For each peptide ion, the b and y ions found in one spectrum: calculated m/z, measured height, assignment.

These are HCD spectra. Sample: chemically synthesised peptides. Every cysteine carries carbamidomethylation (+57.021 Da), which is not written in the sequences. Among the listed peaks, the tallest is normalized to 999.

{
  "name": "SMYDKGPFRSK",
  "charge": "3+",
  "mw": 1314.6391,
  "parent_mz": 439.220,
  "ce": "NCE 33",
  "ms2": [[147.113, 103, "y1"], [219.080, 51, "b2"], [234.145, 21, "y2"], [317.687, 51, "y5^2"], [346.198, 82, "y6^2"], [390.246, 41, "y3"], [410.245, 330, "y7^2"], [467.759, 216, "y8^2"], [537.314, 72, "y4"], [549.291, 443, "y9^2"], [614.811, 93, "y10^2"], [634.367, 360, "y5"], [691.389, 999, "y6"], [819.484, 175, "y7"], [934.510, 113, "y8"], [1097.574, 21, "y9"]]
}

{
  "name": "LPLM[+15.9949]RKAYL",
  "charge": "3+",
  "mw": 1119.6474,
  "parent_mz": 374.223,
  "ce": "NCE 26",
  "ms2": [[132.102, 40, "y1"], [211.144, 30, "b2"], [295.165, 50, "y2"], [399.221, 30, "y6^2"], [455.763, 140, "y7^2"], [495.284, 50, "b8^2"], [504.289, 999, "y8^2"], [650.398, 20, "y5"], [797.434, 40, "y6"], [910.518, 30, "y7"]]
}

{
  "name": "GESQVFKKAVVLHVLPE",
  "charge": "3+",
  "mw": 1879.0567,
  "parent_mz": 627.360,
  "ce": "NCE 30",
  "ms2": [[148.060, 20, "y1"], [187.071, 60, "b2"], [245.113, 999, "y2"], [274.103, 20, "b3"], [358.197, 60, "y3"], [488.267, 20, "b9^2"], [501.230, 30, "b5"], [537.801, 10, "b10^2"], [594.325, 10, "y5"], [643.877, 30, "b12^2"], [712.406, 240, "b13^2"], [761.941, 310, "b14^2"], [818.483, 390, "b15^2"], [847.504, 30, "y15^2"], [1173.663, 10, "b11"], [1286.747, 10, "b12"]]
}

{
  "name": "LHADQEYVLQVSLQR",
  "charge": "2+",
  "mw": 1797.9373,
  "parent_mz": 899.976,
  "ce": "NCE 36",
  "ms2": [[175.119, 400, "y1"], [251.150, 999, "b2"], [303.178, 40, "y2"], [322.187, 320, "b3"], [437.214, 110, "b4"], [503.294, 250, "y4"], [602.362, 160, "y5"], [694.315, 130, "b6"], [730.421, 190, "y6"], [843.505, 300, "y7"], [857.379, 40, "b7"], [942.573, 220, "y8"], [956.447, 50, "b8"], [1105.636, 280, "y9"], [1234.679, 210, "y10"], [1362.738, 220, "y11"], [1477.765, 190, "y12"], [1548.802, 400, "y13"]]
}

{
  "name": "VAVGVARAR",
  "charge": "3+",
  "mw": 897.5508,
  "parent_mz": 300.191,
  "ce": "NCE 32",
  "ms2": [[171.113, 426, "b2"], [175.119, 536, "y1"], [237.151, 49, "y4^2"], [246.156, 158, "y2"], [286.685, 97, "y5^2"], [315.196, 658, "y6^2"], [327.208, 37, "b7^2"], [364.730, 999, "y7^2"], [400.248, 987, "y8^2"], [402.257, 49, "y3"], [473.294, 426, "y4"], [572.363, 171, "y5"], [629.384, 500, "y6"]]
}

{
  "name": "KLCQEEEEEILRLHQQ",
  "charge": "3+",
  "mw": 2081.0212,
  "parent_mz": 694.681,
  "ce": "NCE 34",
  "ms2": [[147.076, 719, "y1"], [242.186, 220, "b2"], [275.135, 400, "y2"], [397.735, 80, "y6^2"], [402.217, 160, "b3"], [412.194, 420, "y3"], [454.277, 100, "y7^2"], [459.205, 40, "b7^2"], [518.799, 140, "y8^2"], [523.727, 40, "b8^2"], [525.278, 140, "y4"], [530.276, 80, "b4"], [583.320, 60, "y9^2"], [647.841, 80, "y10^2"], [659.318, 260, "b5"], [681.379, 460, "y5"], [712.362, 120, "y11^2"], [776.884, 140, "y12^2"], [779.383, 619, "b12^2"], [788.361, 240, "b6"], [794.463, 779, "y6"], [835.925, 360, "b13^2"], [840.913, 160, "y13^2"], [904.454, 999, "b14^2"], [907.547, 400, "y7"], [917.403, 300, "b7"], [920.928, 340, "y14^2"], [968.483, 180, "b15^2"], [977.470, 280, "y15^2"], [1036.590, 300, "y8"], [1046.446, 220, "b8"], [1165.632, 260, "y9"], [1175.489, 220, "b9"], [1288.573, 60, "b10"], [1294.675, 140, "y10"], [1401.657, 60, "b11"], [1423.718, 120, "y11"]]
}